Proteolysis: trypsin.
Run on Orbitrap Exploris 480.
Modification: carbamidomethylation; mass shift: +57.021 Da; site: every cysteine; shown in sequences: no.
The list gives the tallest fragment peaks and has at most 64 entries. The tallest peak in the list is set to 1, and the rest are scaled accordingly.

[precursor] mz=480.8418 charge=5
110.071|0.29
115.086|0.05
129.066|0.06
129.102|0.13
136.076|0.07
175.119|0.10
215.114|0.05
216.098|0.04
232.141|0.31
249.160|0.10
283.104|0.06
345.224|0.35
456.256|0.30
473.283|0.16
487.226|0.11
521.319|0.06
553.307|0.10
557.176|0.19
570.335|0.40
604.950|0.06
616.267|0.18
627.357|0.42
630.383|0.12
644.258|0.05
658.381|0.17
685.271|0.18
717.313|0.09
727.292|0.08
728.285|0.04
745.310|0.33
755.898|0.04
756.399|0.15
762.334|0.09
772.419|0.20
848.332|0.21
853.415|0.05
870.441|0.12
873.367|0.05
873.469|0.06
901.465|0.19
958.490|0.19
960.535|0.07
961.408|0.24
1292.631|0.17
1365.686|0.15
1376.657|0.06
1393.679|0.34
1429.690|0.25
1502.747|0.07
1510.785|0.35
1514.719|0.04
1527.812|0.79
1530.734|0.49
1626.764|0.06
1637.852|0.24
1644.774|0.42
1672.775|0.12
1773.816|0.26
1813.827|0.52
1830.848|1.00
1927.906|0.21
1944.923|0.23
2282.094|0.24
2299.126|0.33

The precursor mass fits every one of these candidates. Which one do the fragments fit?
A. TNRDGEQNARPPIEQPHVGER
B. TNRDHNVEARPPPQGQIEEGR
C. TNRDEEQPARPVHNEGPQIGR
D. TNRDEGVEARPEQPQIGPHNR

TNRDEEQPARPVHNEGPQIGR, option C. b and y ions that find a matching peak: 4 for A, 5 for B, 21 for C and 5 for D.

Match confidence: confident
Marked peaks: b16 1830.848 | y14 1527.812 | b16-NH3 1813.827 | b13 1530.734 | y6 627.357 | b14 1644.774 | y5 570.335 | y3 345.224 | y14-NH3 1510.785 | b12 1393.679 | y20 2299.126 | b6 745.310 | y2 232.141 | y4-NH3 456.256 | imm. H 110.071 | b15 1773.816 | y15-H2O 1637.852 | y20-NH3 2282.094 | b17 1927.906 | b5 616.267 | int PARPVH 658.381 | y4 473.283 | y7 756.399 | a12 1365.686 | y8 870.441 | b4 487.226 | y5-NH3 553.307 | y1 175.119 | a6 717.313 | a13 1502.747 | int PARPV 521.319 | b12-NH3 1376.657 | b14-H2O 1626.764 | b7 873.367 | y8-NH3 853.415 | y2-NH3 215.114 | b2 216.098 | b6-NH3 728.285 | y14-NH3²⁺ 755.898